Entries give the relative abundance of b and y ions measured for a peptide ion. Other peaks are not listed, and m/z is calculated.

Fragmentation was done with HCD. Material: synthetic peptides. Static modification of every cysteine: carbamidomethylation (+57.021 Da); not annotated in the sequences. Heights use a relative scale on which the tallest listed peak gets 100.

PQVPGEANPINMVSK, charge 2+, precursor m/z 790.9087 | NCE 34
147.113 | 2% y_1
226.119 | 100% b_2
234.145 | 5% y_2
325.187 | 38% b_3
333.213 | 2% y_3
422.240 | 1% b_4
464.254 | 2% y_4
479.261 | 1% b_5
578.297 | 5% y_5
608.304 | 1% b_6
628.819 | 8% y_12 2+
678.353 | 3% y_13 2+
679.341 | 5% b_7
788.433 | 19% y_7
793.384 | 6% b_8
902.476 | 6% y_8
973.514 | 5% y_9
1102.556 | 1% y_10
1117.564 | 1% b_11
1159.578 | 4% y_11
1248.604 | 1% b_12
1256.630 | 58% y_12
1355.699 | 7% y_13

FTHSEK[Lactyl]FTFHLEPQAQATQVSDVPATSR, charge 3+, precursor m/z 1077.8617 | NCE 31
175.119 | 100% y_1
182.103 | 1% y_3 2+
249.123 | 2% b_2
266.148 | 2% y_5 2+
386.182 | 6% b_3
531.289 | 14% y_5
630.357 | 9% y_6
724.354 | 4% b_11 2+
788.875 | 22% b_12 2+
802.373 | 3% b_6
832.416 | 9% y_8
837.402 | 4% b_13 2+
901.431 | 2% b_14 2+
931.484 | 3% y_9
936.949 | 1% b_15 2+
949.484 | 3% y_18 2+
1000.979 | 1% b_16 2+
1036.497 | 9% b_17 2+
1142.072 | 3% y_21 2+
1151.050 | 4% b_19 2+
1160.591 | 7% y_11
1200.585 | 8% b_20 2+
1231.628 | 6% y_12
1315.664 | 3% y_23 2+
1351.148 | 3% b_23 2+
1485.717 | 1% b_26 2+
1576.743 | 4% b_12
1655.835 | 6% y_16

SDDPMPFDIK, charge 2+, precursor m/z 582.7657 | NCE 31
147.113 | 23% y_1
203.066 | 63% b_2
260.197 | 34% y_2
310.176 | 4% y_5 2+
318.093 | 26% b_3
375.224 | 10% y_3
375.696 | 1% y_6 2+
415.146 | 12% b_4
424.223 | 21% y_7 2+
481.736 | 2% y_8 2+
522.292 | 2% y_4
546.186 | 3% b_5
619.345 | 100% y_5
750.385 | 20% y_6
790.308 | 3% b_7
847.438 | 52% y_7
905.335 | 1% b_8
962.465 | 9% y_8
1018.419 | 1% b_9
1077.492 | 1% y_9

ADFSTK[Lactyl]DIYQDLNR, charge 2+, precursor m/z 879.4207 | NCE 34
175.119 | 27% y_1
187.071 | 13% b_2
289.162 | 12% y_2
334.140 | 14% b_3
402.246 | 35% y_3
421.172 | 5% b_4
517.273 | 25% y_4
522.219 | 3% b_5
645.331 | 26% y_5
808.395 | 86% y_6
837.362 | 5% b_7
921.479 | 49% y_7
1036.506 | 100% y_8
1236.622 | 48% y_9
1337.670 | 33% y_10
1424.702 | 27% y_11

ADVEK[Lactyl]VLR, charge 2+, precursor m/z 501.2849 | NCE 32
175.119 | 55% y_1
187.071 | 60% b_2
286.140 | 12% b_3
288.203 | 26% y_2
294.197 | 4% y_4 2+
387.271 | 30% y_3
408.253 | 5% y_6 2+
415.182 | 100% b_4
587.388 | 61% y_4
716.430 | 81% y_5
815.499 | 30% y_6
930.525 | 5% y_7

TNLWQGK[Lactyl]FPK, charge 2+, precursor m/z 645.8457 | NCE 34
147.113 | 29% y_1
216.098 | 100% b_2
244.166 | 45% y_2
329.182 | 22% b_3
391.234 | 15% y_3
515.261 | 5% b_4
648.372 | 21% y_5
700.341 | 7% b_6
776.430 | 15% y_6
962.509 | 33% y_7

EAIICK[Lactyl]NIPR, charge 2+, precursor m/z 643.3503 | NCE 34
175.119 | 21% y_1
201.087 | 98% b_2
272.172 | 100% y_2
314.171 | 43% b_3
350.211 | 1% y_5 2+
385.256 | 14% y_3
427.255 | 4% b_4
499.299 | 40% y_4
699.415 | 59% y_5
972.530 | 3% y_7

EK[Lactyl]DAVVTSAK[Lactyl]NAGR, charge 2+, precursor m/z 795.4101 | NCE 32
175.119 | 8% y_1
232.140 | 6% y_2
303.178 | 5% y_3
330.166 | 19% b_2
408.211 | 1% b_7 2+
417.220 | 10% y_4
438.730 | 1% y_8 2+
445.193 | 18% b_3
516.230 | 21% b_4
587.304 | 5% b_10 2+
615.298 | 12% b_5
617.337 | 9% y_5
688.374 | 12% y_6
714.367 | 2% b_6
775.406 | 32% y_7
815.415 | 1% b_7
876.453 | 85% y_8
902.447 | 1% b_8
973.484 | 1% b_9
975.522 | 100% y_9
1074.590 | 31% y_10
1145.627 | 16% y_11
1260.654 | 32% y_12

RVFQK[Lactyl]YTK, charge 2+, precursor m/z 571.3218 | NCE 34
147.113 | 72% y_1
248.160 | 67% y_2
256.177 | 4% b_2
366.214 | 42% b_5 2+
403.245 | 10% b_3
411.224 | 17% y_3
498.269 | 16% b_7 2+
531.304 | 58% b_4
611.340 | 9% y_4
731.420 | 100% b_5
739.398 | 7% y_5
886.467 | 8% y_6
894.483 | 71% b_6
985.535 | 6% y_7
995.531 | 42% b_7